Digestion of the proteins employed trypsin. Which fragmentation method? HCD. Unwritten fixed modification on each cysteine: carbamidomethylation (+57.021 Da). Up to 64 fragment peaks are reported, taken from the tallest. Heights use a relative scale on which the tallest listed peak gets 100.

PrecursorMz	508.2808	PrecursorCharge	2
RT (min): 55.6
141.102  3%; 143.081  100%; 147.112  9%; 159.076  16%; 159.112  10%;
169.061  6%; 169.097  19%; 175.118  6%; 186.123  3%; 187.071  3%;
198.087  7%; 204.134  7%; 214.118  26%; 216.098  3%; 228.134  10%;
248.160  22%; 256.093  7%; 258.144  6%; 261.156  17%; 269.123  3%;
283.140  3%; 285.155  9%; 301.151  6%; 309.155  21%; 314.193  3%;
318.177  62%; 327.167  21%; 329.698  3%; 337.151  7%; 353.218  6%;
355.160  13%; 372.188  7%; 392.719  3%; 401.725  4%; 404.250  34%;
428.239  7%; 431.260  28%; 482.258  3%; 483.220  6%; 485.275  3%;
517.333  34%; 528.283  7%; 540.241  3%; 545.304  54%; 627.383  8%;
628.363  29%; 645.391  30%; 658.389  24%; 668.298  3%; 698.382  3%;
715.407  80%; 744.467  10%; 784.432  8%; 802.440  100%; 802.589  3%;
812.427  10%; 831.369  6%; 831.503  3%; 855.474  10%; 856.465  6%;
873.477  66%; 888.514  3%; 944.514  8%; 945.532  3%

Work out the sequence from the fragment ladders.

Precursor m/z 508.2808, charge 2+, neutral mass 1014.547 Da.

The y ladder begins at 19.018 (water plus a proton) and is read from the C-terminus:
y1 147.112: +128.094 = K
y2 204.134: +57.022 = G
y3 261.156: +57.022 = G
y4 318.177: +57.021 = G
y5 431.260: +113.083 = L/I
y6 545.304: +114.044 = N
y7 658.389: +113.085 = L/I
y8 715.407: +57.018 = G
y9 802.440: +87.033 = S
y10 873.477: +71.037 = A
y11 944.514: +71.037 = A
The gap from the last y ion to the whole peptide (MH+) is 71.04, which corresponds to A

b ladder (N-terminus first), start = proton (1.007):
b2 143.081: +142.074 = a gap consistent with A + A
b3 214.118: +71.037 = A
b4 301.151: +87.033 = S
b ion 698.382: +397.231 = an unresolved gap
b ion 812.427: +114.045 = a gap consistent with N, or G + G
The last b ion falls 185.12 short of MH+ minus water, which corresponds to tentatively G + K, order unknown

The matched peptide reads AAASGLNLGGGK and has a calculated mass of 1014.546 Da. These steps cannot tell L from I.

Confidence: very high, 99%
Peak labels: 147.112: y1, 204.134: y2, 261.156: y3, 318.177: y4, 431.260: y5, 545.304: y6, 658.389: y7, 329.698: y7++, 715.407: y8, 802.440: y9, 401.725: y9++, 873.477: y10, 944.514: y11, 143.081: b2, 214.118: b3, 301.151: b4, 698.382: b8, 812.427: b10, 784.432: y9-H2O, 392.719: y9-H2O++, 855.474: y10-H2O, 428.239: y10-H2O++, 283.140: b4-H2O, 186.123: a3, 159.076: int AS, 198.087: int ASG-H2O, 216.098: int ASG, 228.134: int LN, 258.144: int SGL, 285.155: int GLN, 372.188: int SGLN